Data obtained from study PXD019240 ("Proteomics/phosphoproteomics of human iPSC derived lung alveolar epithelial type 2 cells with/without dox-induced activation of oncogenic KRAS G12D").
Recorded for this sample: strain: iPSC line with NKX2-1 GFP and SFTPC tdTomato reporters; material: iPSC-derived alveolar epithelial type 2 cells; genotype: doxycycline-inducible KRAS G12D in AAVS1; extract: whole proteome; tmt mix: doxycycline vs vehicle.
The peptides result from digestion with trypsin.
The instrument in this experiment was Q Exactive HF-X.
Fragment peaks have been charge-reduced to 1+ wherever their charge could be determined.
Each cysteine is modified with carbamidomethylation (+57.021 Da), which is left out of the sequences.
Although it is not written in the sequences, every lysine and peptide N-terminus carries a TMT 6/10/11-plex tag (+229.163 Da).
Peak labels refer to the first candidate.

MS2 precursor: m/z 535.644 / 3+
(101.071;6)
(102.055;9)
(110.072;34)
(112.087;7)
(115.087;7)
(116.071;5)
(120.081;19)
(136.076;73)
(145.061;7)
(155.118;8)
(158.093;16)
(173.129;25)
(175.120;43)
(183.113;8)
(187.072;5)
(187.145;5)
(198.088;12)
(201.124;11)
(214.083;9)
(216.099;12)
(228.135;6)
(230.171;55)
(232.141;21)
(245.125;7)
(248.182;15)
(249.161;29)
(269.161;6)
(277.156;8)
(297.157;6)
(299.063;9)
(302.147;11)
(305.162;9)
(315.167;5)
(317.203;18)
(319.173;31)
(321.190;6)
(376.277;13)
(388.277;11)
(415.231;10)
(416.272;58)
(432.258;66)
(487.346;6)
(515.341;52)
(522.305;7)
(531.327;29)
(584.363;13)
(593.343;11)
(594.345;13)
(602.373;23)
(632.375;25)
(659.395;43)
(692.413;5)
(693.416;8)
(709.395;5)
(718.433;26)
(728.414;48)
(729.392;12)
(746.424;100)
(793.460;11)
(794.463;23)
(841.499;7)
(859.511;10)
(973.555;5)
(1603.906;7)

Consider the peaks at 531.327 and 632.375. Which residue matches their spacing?
The residue mass of threonine (T) is 101.048, which matches the gap of 101.048.

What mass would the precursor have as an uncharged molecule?
1603.910 Da, where the mass equals 3 times (m/z − 1.00728).

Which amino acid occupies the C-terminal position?
R = arginine.

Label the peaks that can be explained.
175.120 -> y1 +R, 319.173 -> y3 +GS, 432.258 -> y4 +L, 531.327 -> y5 +V, 632.375 -> y6 +T, 317.203 -> b1 +S, 416.272 -> b2 +V, 515.341 -> b3 +V, 602.373 -> b4 +S, 659.395 -> b5 +G, 746.424 -> b6 +S, 859.511 -> b7 +I, 973.555 -> b8 +N, 158.093 -> y1-NH3, 245.125 -> y2-NH3, 302.147 -> y3-NH3, 415.231 -> y4-NH3, 729.392 -> y7-NH3, 584.363 -> b4-H2O, 728.414 -> b6-H2O, 841.499 -> b7-H2O, 388.277 -> a2, 487.346 -> a3, 718.433 -> a6, 145.061 -> int. SG, 173.129 -> int. SI-CO, 183.113 -> int. SI-H2O, 198.088 -> int. NT-H2O, 201.124 -> int. SI, 216.099 -> int. NT, 228.135 -> int. IN, 297.157 -> int. SIN-H2O, 315.167 -> int. SIN, 112.087 -> R-NH3 immonium, 230.171 -> cleaved tag

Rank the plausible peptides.
SVVSGSINTVLGSR, probability 0.99

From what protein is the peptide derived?
Perilipin-2 (PLIN2, Q99541), residues 154 to 167.